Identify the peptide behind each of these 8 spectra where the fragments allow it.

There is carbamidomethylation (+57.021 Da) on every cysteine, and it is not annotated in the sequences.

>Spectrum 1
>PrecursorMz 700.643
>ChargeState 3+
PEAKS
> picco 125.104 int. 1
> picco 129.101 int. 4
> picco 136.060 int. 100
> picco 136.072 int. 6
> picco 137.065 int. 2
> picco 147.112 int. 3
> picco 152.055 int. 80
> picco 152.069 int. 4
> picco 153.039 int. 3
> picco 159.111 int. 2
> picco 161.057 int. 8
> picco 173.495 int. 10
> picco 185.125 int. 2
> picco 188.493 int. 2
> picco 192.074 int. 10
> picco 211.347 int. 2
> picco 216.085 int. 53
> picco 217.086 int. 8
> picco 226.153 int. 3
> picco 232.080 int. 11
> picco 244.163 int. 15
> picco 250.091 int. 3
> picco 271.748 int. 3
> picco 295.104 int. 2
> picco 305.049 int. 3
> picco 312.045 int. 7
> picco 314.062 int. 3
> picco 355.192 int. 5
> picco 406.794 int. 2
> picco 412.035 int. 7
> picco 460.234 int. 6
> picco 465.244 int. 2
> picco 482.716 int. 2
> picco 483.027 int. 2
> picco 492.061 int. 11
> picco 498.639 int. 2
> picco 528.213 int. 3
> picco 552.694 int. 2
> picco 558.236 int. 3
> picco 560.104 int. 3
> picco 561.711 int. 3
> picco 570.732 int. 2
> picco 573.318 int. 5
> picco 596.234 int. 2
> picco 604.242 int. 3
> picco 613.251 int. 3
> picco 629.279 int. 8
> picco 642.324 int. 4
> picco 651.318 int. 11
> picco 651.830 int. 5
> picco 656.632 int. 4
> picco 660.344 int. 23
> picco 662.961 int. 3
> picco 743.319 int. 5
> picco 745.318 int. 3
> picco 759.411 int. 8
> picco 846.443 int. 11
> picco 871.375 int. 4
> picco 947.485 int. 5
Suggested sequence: KANDEANQS(+79.97)DTSVSLSEPK
Match confidence: good
Marked peaks:
660.344 y(6)
244.163 y(2)
846.443 y(8)
759.411 y(7)
629.279 b(6)
460.234 y(4)
743.319 b(7)
573.318 y(5)
355.192 y(3)-H2O
947.485 y(9)
871.375 b(8)
642.324 y(6)-H2O
129.101 y(1)-H2O
558.236 b(5)
147.112 y(1)
226.153 y(2)-H2O
528.213 b(10)-H3PO4++
596.234 y(16)+++
465.244 y(9)-H2O++

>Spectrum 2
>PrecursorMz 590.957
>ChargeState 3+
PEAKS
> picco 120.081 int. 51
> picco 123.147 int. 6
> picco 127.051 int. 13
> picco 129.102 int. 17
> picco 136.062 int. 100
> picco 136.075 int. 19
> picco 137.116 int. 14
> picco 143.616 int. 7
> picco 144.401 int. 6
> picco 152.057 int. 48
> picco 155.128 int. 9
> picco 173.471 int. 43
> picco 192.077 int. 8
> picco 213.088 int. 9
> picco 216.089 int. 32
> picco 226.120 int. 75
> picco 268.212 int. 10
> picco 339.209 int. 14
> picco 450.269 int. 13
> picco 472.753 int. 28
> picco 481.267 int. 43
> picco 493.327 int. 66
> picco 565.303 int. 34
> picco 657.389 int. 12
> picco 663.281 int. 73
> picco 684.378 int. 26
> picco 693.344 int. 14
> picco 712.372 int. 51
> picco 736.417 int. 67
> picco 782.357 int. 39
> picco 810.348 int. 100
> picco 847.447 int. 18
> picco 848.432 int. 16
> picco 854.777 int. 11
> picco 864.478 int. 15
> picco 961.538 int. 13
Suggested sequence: TR(+10.01)S(+79.97)LDFPQNEPQIK(+8.01)
Match confidence: firm
Marked peaks:
810.348 b(6)
226.120 PQ internal
663.281 b(5)
736.417 y(6)
493.327 y(4)
712.372 b(6)-H3PO4
120.081 immonium F
481.267 y(8)++
782.357 a(6)
565.303 b(5)-H3PO4
472.753 y(8)-NH3++
847.447 y(7)-NH3
864.478 y(7)
339.209 PQI internal
137.116 y(1)-H2O
450.269 b(4)-H3PO4
961.538 y(8)
268.212 y(2)
155.128 y(1)

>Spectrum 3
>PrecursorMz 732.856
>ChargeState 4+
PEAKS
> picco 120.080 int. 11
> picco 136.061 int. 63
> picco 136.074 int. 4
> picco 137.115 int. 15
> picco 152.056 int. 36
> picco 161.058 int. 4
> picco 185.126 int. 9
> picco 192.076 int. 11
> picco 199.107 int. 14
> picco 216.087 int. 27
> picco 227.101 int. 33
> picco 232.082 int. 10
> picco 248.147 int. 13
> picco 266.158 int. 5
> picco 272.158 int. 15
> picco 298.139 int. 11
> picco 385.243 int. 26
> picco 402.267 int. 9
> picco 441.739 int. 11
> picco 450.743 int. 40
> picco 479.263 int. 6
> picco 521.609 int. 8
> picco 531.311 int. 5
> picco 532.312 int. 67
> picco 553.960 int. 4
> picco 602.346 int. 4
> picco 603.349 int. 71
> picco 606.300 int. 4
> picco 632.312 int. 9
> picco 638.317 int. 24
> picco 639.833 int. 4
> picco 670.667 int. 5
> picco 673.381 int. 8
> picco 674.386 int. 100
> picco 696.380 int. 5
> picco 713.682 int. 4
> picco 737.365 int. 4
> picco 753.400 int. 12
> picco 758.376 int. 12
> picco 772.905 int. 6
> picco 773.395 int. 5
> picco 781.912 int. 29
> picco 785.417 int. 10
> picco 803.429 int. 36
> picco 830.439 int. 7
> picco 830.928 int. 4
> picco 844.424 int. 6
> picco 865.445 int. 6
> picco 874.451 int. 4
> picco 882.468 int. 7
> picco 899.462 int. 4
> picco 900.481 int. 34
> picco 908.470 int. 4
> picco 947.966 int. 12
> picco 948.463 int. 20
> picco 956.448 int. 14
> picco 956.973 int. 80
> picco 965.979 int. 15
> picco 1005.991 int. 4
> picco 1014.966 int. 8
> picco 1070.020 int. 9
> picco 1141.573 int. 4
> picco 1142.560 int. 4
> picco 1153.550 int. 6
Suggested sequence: K(+8.01)EK(+8.01)PELSEPSHLNGPS(+79.97)SDPEAAFLSR(+10.01)
Match confidence: tentative
Lower-ranked matches: K(+8.01)EK(+8.01)PELSEPSHLNGPSS(+79.97)DPEAAFLSR(+10.01) (tentative)
These differ only in where the modification sits.
Marked peaks, assuming the first:
674.386 y(6)
603.349 y(5)
532.312 y(4)
450.743 y(8)++
803.429 y(7)
900.481 y(8)
227.101 PE internal
781.912 b(14)++
385.243 y(3)
965.979 b(18)-H3PO4++
272.158 y(2)
199.107 PE-CO internal
248.147 b(2)-H2O
753.400 b(13)++
120.080 immonium F
298.139 PEA internal
441.739 y(8)-H2O++
785.417 y(7)-H2O
185.126 y(1)
402.267 b(3)
1014.966 b(18)++
521.609 b(14)+++
830.439 b(15)++
882.468 y(8)-H2O
479.263 b(8)++
772.905 b(14)-H2O++
696.380 b(12)++
266.158 b(2)
773.395 b(14)-NH3++
830.928 b(15)++ M+1
908.470 b(17)-H3PO4++
639.833 b(11)++
553.960 b(15)+++
606.300 PSHLNG internal

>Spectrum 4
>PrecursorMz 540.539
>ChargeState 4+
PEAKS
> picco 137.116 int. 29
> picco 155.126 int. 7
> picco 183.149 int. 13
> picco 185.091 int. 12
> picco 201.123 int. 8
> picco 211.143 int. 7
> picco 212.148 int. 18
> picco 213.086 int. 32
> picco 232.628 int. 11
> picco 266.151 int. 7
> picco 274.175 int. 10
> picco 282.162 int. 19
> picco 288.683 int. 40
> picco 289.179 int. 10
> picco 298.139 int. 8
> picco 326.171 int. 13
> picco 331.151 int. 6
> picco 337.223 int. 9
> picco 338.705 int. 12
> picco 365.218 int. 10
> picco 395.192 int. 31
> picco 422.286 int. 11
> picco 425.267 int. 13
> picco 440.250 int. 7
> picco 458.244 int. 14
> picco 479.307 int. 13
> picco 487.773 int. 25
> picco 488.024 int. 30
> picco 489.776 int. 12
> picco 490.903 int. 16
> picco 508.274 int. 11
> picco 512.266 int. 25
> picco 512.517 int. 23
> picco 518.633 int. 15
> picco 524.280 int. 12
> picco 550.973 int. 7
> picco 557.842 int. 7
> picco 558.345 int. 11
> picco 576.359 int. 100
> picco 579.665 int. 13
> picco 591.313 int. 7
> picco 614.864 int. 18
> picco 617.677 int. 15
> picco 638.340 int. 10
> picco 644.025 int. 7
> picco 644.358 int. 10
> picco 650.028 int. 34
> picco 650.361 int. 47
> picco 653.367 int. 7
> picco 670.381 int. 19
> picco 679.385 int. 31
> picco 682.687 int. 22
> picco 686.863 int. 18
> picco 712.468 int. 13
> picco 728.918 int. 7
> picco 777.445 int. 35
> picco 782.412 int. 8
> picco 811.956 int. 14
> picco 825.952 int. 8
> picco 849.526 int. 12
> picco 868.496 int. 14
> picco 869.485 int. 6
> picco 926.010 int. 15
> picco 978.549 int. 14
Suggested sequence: LPDLS(+79.97)PVENK(+8.01)EHK(+8.01)PGPIGK(+8.01)
Match confidence: firm
Marked peaks:
576.359 y(6)
288.683 y(6)++
777.445 y(14)++
213.086 PD internal
679.385 y(12)++
137.116 y(1)-H2O
512.266 y(18)++++
512.517 y(18)++++ M+1
682.687 y(18)+++
670.381 y(12)-H2O++
614.864 y(11)++
212.148 y(2)
926.010 y(17)-H3PO4++
518.633 y(14)+++
811.956 y(15)-H3PO4++
868.496 y(16)-H3PO4++
425.267 y(8)++
326.171 b(3)
183.149 a(2)
479.307 y(5)
712.468 y(7)
849.526 y(8)
185.091 PD-CO internal
422.286 y(4)
508.274 b(5)-H3PO4
274.175 HK(+8.01) internal
365.218 PGPI internal
155.126 y(1)
557.842 y(10)++
211.143 b(2)
728.918 y(13)++

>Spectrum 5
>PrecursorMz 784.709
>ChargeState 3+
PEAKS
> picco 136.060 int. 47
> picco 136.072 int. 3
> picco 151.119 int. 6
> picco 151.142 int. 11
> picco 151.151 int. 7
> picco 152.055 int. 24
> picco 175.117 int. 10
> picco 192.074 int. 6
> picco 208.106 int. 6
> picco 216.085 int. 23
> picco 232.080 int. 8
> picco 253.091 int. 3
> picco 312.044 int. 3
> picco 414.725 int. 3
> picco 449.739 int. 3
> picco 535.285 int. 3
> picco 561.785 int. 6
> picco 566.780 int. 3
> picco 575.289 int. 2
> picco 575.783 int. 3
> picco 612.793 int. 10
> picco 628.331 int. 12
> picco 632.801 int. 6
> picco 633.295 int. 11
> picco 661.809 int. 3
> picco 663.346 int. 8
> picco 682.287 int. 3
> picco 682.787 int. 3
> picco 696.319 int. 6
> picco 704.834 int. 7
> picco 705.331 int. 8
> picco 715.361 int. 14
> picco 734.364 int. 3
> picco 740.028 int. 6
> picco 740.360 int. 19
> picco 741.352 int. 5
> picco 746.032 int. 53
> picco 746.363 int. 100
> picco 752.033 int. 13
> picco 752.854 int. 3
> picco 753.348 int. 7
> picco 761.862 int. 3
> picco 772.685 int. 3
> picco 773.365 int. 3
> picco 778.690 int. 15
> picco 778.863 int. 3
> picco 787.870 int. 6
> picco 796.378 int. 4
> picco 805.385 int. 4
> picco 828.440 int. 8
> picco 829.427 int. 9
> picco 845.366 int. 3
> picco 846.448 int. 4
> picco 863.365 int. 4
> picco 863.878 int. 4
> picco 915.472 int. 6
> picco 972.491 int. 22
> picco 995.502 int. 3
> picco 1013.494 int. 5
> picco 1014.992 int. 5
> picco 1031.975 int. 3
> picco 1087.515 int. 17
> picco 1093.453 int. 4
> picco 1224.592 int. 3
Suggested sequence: QPGLRQPS(+79.97)PSHDGSLSPLQDR
Match confidence: firm
Marked peaks:
972.491 y(9)
1087.515 y(10)
778.690 precursor-H2O+++
715.361 y(6)
752.033 precursor-H3PO4+++
628.331 y(5)
175.117 y(1)
612.793 y(11)++
828.440 y(7)
705.331 y(13)++ M+1
663.346 b(6)-NH3
704.834 y(13)++
915.472 y(8)
787.870 y(15)-H3PO4++
696.319 y(13)-NH3++
208.106 b(2)-H2O
1014.992 y(19)-H3PO4++
846.448 b(8)-H3PO4
1224.592 y(11)
682.787 b(12)-NH3++ M+1
414.725 y(7)++
682.287 b(12)-NH3++
535.285 b(5)-NH3
1031.975 b(19)++

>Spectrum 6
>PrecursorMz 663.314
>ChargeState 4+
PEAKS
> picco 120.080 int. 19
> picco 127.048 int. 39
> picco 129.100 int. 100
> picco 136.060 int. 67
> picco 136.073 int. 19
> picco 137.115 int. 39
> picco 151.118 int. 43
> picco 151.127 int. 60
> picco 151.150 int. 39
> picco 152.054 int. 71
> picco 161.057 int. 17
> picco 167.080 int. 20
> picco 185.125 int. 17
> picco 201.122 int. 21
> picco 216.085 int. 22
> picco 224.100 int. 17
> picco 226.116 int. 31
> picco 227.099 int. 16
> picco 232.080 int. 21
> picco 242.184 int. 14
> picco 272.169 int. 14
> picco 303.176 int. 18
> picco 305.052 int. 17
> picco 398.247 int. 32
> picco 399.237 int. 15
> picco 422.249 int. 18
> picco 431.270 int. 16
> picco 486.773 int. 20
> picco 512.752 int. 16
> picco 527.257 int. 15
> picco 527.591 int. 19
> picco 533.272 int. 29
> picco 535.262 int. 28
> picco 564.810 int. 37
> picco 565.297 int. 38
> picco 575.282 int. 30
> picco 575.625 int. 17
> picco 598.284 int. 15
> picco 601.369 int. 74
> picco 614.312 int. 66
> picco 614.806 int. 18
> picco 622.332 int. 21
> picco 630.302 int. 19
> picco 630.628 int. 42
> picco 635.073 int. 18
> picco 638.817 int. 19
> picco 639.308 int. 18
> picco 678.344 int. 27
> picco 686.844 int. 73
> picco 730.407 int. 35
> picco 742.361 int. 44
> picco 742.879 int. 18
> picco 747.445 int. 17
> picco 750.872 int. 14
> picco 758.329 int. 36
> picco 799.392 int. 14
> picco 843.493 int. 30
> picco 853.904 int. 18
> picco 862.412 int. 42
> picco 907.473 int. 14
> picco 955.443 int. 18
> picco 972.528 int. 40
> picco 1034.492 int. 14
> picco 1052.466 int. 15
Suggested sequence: IKNENTEGS(+79.97)PQEDGVELEGLKQR
Match confidence: good
Lower-ranked matches: IKNENT(+79.97)EGSPQEDGVELEGLKQR (speculative)
These differ only in where the modification sits.
Marked peaks, assuming the first:
601.369 y(5)
686.844 y(12)++
742.361 y(13)-NH3++
862.412 y(16)-H3PO4++
972.528 y(8)
564.810 y(10)++
730.407 y(6)
843.493 y(7)
533.272 y(14)+++
678.344 y(12)-NH3++
201.122 y(5)+++
622.332 y(11)++
486.773 y(8)++
638.817 precursor-H3PO4++++
303.176 y(2)
422.249 y(7)++
955.443 b(9)-H3PO4
431.270 y(3)
1052.466 b(10)-H3PO4
1034.492 y(19)-H3PO4++
799.392 y(14)++
242.184 b(2)
750.872 y(13)++

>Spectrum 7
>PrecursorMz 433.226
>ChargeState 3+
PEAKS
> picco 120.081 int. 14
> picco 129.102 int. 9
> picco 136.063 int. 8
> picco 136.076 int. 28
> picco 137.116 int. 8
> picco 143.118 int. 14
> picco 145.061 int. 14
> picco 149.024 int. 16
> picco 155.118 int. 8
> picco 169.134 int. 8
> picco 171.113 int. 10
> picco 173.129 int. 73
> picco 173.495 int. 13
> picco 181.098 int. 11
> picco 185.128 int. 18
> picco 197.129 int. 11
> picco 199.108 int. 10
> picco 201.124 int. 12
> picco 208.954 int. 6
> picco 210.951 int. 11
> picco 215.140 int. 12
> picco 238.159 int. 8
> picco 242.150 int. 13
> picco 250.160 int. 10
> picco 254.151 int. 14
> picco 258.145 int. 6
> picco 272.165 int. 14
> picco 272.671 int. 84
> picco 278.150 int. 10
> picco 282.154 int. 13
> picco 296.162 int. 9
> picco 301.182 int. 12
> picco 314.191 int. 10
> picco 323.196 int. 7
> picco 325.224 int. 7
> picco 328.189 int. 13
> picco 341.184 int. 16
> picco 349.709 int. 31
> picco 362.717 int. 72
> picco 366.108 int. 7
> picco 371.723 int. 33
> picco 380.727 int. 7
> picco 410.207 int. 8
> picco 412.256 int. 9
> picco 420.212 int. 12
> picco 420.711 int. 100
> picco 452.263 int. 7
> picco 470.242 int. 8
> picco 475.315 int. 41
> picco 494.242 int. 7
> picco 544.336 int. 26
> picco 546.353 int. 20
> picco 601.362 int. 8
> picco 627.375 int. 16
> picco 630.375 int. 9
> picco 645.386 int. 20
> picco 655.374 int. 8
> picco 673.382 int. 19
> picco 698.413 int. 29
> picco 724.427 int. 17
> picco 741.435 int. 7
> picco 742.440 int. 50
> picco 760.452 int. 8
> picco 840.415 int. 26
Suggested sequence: SGLTVPTS(+79.97)PK(+8.01)GR(+10.01)
Match confidence: firm
Marked peaks:
420.711 y(7)++
272.671 y(5)-H3PO4++
173.129 TV-CO internal
742.440 y(7)-H3PO4
475.315 y(4)
371.723 y(7)-H3PO4++
544.336 y(5)-H3PO4
840.415 y(7)
645.386 y(6)-H3PO4
185.128 y(1)
341.184 b(4)-H2O
143.118 GL-CO internal
272.165 GLT internal
254.151 GLT-H2O internal
145.061 b(2)
242.150 y(2)
201.124 TV internal
215.140 LT internal
197.129 VP internal
181.098 PT-H2O internal
171.113 GL internal
199.108 PT internal
169.134 VP-CO internal
238.159 y(4)++
470.242 y(8)++
323.196 y(6)-H3PO4++
366.108 PTS(+79.97) internal
258.145 b(3)

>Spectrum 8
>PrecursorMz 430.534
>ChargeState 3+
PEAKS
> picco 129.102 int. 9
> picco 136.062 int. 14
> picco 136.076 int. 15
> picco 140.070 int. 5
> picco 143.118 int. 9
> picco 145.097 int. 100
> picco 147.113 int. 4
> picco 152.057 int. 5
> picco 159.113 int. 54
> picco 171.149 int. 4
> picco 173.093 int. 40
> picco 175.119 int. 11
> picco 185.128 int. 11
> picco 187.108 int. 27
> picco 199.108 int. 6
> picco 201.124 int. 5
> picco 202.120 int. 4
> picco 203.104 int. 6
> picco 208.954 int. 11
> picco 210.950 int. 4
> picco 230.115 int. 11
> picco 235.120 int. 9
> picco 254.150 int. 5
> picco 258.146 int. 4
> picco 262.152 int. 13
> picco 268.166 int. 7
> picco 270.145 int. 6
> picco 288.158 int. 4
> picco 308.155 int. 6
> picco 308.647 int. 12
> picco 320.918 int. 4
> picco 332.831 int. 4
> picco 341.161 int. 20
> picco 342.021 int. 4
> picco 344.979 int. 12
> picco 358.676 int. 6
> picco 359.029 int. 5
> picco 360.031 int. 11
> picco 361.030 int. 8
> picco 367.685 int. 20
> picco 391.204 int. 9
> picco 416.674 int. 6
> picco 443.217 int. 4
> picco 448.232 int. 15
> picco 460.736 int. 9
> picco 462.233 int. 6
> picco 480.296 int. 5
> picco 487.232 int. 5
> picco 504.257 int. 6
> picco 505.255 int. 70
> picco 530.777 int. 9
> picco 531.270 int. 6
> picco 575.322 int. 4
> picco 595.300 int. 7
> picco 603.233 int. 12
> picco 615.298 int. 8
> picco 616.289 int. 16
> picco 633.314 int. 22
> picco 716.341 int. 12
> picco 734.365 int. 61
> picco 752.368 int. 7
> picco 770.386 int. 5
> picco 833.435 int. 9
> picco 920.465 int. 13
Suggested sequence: TAVSVTQGGHS(+79.97)R(+10.01)
Match confidence: firm
Marked peaks:
145.097 a(2)
505.255 y(5)-H3PO4
734.365 y(7)-H3PO4
159.113 VS-CO internal
173.093 b(2)
187.108 VS internal
633.314 y(6)-H3PO4
367.685 y(7)-H3PO4++
448.232 y(4)-H3PO4
920.465 b(10)-H2O
603.233 y(5)
230.115 TQ internal
185.128 y(1)
833.435 y(8)-H3PO4
460.736 b(10)-H2O++
391.204 y(3)-H3PO4
270.145 SVT-H2O internal
416.674 y(7)++
504.257 b(11)-H3PO4++
254.150 b(3)-H2O
201.124 VT internal
202.120 TQ-CO internal
258.146 AVS internal
288.158 SVT internal

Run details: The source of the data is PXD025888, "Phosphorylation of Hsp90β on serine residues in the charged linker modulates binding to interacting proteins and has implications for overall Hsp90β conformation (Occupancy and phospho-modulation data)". This one is from Homo sapiens. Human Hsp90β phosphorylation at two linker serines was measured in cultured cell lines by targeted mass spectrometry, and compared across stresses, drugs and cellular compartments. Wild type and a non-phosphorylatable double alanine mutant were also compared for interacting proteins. The spectra were recorded on Orbitrap Fusion.